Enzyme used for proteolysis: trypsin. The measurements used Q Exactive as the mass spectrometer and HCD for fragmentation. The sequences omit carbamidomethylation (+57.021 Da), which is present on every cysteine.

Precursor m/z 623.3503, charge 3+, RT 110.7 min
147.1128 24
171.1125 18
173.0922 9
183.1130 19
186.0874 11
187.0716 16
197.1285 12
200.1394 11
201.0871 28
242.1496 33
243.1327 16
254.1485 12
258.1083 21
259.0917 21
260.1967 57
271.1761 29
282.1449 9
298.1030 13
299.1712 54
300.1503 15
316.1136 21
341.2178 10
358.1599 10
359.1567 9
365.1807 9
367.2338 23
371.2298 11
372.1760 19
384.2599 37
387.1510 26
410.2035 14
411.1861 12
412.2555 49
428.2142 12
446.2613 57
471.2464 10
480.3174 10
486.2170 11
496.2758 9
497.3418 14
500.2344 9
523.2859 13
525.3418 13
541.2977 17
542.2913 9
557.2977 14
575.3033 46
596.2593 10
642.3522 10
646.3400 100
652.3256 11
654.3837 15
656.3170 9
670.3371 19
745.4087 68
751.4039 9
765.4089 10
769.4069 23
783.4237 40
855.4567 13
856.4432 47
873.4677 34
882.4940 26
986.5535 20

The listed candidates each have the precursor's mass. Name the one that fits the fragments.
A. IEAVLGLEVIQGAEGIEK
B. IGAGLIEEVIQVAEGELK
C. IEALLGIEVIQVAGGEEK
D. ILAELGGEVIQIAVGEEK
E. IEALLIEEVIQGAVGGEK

B

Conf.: 0.99
Matched peaks:
- 147.1128: y1+
- 171.1125: b2+
- 173.0922: AE-CO internal
- 186.0874: GAG internal
- 187.0716: EG internal
- 201.0871: AE internal
- 242.1496: b3+
- 243.1327: IE internal
- 258.1083: AEG internal
- 259.0917: EE internal
- 260.1967: y2+
- 271.1761: a4+
- 298.1030: EGE-H2O internal
- 299.1712: b4+
- 316.1136: EGE internal
- 341.2178: VIQ internal
- 358.1599: EEV internal
- 371.2298: y3-H2O+
- 372.1760: IEE internal
- 384.2599: a5+
- 387.1510: AEGE internal
- 412.2555: b5+
- 428.2142: QVAE internal
- 446.2613: y4+
- 471.2464: IEEV internal
- 497.3418: a6+
- 525.3418: b6+
- 557.2977: y5-H2O+
- 575.3033: y5+
- 646.3400: y6+
- 654.3837: b7+
- 745.4087: y7+
- 765.4089: b8-H2O+
- 783.4237: b8+
- 855.4567: y8-H2O+
- 856.4432: y8-NH3+
- 873.4677: y8+
- 882.4940: b9+
- 986.5535: y9+